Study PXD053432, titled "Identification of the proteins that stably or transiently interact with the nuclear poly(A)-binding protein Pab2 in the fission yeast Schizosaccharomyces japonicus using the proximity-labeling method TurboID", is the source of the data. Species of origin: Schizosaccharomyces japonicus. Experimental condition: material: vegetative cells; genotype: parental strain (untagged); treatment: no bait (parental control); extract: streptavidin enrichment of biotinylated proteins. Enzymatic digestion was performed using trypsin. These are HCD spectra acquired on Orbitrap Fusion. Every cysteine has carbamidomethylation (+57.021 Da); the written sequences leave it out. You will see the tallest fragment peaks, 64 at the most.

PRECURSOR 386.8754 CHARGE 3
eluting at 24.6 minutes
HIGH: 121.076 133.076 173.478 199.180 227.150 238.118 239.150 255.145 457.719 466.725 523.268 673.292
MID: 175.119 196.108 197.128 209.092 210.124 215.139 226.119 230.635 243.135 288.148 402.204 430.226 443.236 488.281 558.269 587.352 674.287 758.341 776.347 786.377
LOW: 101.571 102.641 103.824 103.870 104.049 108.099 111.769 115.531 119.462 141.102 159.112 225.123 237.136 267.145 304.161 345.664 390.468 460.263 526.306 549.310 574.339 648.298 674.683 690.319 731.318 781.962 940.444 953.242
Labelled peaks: {"y1": 175.12, "y3": 460.26, "y3++": 230.64, "y4++": 288.15, "y5": 690.32, "y5++": 345.66, "y6++": 402.20, "y7++": 466.73, "y8++": 523.27, "y3-NH3": 443.24, "y4-NH3": 558.27, "y5-NH3": 673.29, "y6-NH3": 786.38, "y7-H2O++": 457.72, "a2": 199.18}
Top hit: LIEIDDERR, 99%
Mods: none; Theoretical neutral mass: 1157.6041 Da; Precursor mass error: +0.3 ppm; Share of listed intensity explained: 37%; Cleavages seen: 7 of 8; Order not fixed by the main ion series: E7-R8